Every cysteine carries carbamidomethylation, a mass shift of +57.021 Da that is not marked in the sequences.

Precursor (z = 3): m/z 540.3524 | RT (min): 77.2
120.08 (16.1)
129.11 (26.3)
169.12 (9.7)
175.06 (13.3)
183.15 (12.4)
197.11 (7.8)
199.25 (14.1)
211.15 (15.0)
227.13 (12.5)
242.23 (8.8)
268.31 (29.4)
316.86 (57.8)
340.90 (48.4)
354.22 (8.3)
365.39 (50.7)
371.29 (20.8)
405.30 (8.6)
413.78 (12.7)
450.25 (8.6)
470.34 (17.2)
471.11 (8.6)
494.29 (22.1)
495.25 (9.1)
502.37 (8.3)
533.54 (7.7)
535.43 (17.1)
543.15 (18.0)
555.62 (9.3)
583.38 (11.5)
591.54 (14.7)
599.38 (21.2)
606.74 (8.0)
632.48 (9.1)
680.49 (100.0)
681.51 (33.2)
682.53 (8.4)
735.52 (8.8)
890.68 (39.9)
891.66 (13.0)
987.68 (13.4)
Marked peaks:
175.06 → y1 +R
371.29 → y3 +PV
470.34 → y4 +V
583.38 → y5 +L
680.49 → y6 +P
340.90 → y6++
890.68 → y8 +PL
987.68 → y9 +P
494.29 → y9++
543.15 → y10++ +P
591.54 → y11++ +P
242.23 → b2 +LK
535.43 → b5 +VPP
268.31 → b5++
632.48 → b6 +P
316.86 → b6++
365.39 → b7++ +P
413.78 → b8++ +P
354.22 → y3-NH3
681.51 → y6 isotope
891.66 → y8 isotope
Best candidate: LKVPPPPPLPLVPVR
ID confidence: high
Elemental formula: C80H135N19O16
Calculated monoisotopic mass: 1618.0334 Da
Intensity explained: 72%
Backbone bonds with an ion: 11 of 14
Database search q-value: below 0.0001
Observed mass: 1618.035 Da
Residues the ladder does not order: L1-K2, V3-P4, P13-V14

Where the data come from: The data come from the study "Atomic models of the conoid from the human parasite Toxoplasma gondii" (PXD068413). Sampled organism(s): Toxoplasma gondii. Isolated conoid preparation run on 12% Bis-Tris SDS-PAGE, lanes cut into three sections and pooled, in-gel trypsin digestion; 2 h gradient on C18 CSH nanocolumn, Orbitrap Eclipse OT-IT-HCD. Proteins were cut into peptides with trypsin. The instrument in this experiment was Orbitrap Eclipse. Fragments were measured at unit resolution, so match them within 0.5 m/z.